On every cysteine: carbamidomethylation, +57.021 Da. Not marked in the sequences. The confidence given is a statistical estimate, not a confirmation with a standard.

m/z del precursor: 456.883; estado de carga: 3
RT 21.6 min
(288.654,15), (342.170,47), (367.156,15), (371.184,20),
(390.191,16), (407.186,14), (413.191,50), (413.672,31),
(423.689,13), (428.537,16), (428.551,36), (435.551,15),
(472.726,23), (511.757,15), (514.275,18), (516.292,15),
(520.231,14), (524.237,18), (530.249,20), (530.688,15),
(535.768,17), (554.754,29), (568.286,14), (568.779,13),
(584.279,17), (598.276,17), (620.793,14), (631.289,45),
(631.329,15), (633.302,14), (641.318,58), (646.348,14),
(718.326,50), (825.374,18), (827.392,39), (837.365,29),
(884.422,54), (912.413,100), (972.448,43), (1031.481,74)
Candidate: SPDRFDHGFYK, good
Chemical formula: C63H85N17O18
Calculated monoisotopic mass: 1367.6258 Da
Share of listed intensity explained: 18%
Backbone bonds with an ion: 3 of 10
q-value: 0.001
Observed mass: 1367.627 Da
Residues whose order the peaks leave open: S1-D6, F9-K11
Fragment matches: y4+ (514.275), b6+ (718.326), b7-H2O+ (837.365), b8+ (912.413)

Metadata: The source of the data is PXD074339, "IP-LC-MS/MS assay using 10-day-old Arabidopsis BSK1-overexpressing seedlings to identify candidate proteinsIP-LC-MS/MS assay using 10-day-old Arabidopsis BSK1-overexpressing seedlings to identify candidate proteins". Source organism: Arabidopsis thaliana. Recorded for this sample: material: seedlings; time: 10 days; extract: anti-GFP immunoprecipitation. The digestion used trypsin. Instrument: timsTOF Pro, CID.